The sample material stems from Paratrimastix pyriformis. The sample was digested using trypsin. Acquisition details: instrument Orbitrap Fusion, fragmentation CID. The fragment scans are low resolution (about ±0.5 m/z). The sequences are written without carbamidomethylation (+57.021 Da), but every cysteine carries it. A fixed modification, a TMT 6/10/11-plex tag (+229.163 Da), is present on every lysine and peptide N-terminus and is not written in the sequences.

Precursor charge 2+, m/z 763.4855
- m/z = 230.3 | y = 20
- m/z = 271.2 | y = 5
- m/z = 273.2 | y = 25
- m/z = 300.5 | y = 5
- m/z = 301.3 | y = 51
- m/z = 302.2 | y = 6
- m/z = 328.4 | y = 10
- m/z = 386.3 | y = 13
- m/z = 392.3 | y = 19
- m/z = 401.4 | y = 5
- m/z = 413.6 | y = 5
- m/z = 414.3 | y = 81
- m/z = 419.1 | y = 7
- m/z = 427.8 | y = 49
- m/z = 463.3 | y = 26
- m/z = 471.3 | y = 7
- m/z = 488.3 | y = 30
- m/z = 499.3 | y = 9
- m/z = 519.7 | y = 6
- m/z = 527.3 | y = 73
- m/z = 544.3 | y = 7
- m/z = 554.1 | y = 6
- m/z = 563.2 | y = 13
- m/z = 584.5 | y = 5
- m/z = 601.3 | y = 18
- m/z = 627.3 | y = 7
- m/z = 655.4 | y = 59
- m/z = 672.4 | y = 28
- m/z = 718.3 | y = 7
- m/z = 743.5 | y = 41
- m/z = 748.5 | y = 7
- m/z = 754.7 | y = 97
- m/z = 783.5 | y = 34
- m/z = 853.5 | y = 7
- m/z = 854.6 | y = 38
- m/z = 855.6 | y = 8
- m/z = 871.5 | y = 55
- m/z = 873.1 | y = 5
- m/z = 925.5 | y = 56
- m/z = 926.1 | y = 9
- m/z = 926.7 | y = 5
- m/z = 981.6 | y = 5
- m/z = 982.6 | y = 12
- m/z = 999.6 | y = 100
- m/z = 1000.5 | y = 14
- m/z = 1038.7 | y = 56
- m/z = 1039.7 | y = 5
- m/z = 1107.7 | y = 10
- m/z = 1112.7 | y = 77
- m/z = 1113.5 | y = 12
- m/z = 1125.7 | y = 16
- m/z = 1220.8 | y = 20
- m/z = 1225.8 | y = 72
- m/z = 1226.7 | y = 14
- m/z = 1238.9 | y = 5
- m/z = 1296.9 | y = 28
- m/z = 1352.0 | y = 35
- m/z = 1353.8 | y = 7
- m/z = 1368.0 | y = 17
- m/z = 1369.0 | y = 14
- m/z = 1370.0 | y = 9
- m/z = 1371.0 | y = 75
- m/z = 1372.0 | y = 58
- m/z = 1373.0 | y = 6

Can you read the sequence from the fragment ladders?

Precursor record: m/z 763.4855 | charge 2+ | neutral mass 1524.956 Da.

y ions read from the C-terminal end; the starting point is water plus a proton (19.018):
y? 401.4: +382.4 = an open gap
y? 488.3: +86.9 = S
y? 601.3: +113.0 = L/I
y? 672.4: +71.1 = A
y? 743.5: +71.1 = A
y? 871.5: +128.0 = Q
y? 999.6: +128.1 = Q
y? 1112.7: +113.1 = L/I
y? 1225.8: +113.1 = L/I
Whole peptide (MH+) minus the last y ion: 300.2 = A with the terminal +229.16

b series, N-terminal residue first, counted from a proton (1.007):
b1 301.3: +300.3 = A with the terminal +229.16
b2 414.3: +113.0 = L/I
b3 527.3: +113.0 = L/I
b4 655.4: +128.1 = Q
b5 783.5: +128.1 = Q
b6 854.6: +71.1 = A
b7 925.5: +70.9 = A
b8 1038.7: +113.2 = L/I
b9 1125.7: +87.0 = S
b10 1238.9: +113.2 = L/I
b11 1352.0: +113.1 = L/I
(MH+ - H2O) less the final b ion: 156.0 = R

Assigned peptide ALLQQAAISLIR, theoretical mass 1524.955 Da. The steps do not tell L from I, so the letters chosen there are not shown by the ladders.

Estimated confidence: 0.99
Marked peaks:
mz,ion
271.2,y2-NH3
273.2,a1
301.3,b1
386.3,a2
401.4,y3
414.3,b2
471.3,y4-NH3
488.3,y4
499.3,a3
527.3,b3
584.5,y5-NH3
601.3,y5
655.4,b4
672.4,y6
743.5,y7
754.7,p-H2O 2+
783.5,b5
853.5,y8-H2O
854.6,b6
855.6,b6 M+1
871.5,y8
925.5,b7
981.6,y9-H2O
982.6,y9-NH3
999.6,y9
1000.5,y9 M+1
1038.7,b8
1039.7,b8 M+1
1107.7,b9-H2O
1112.7,y10
1125.7,b9
1220.8,b10-H2O
1225.8,y11
1226.7,y11 M+1
1238.9,b10
1352.0,b11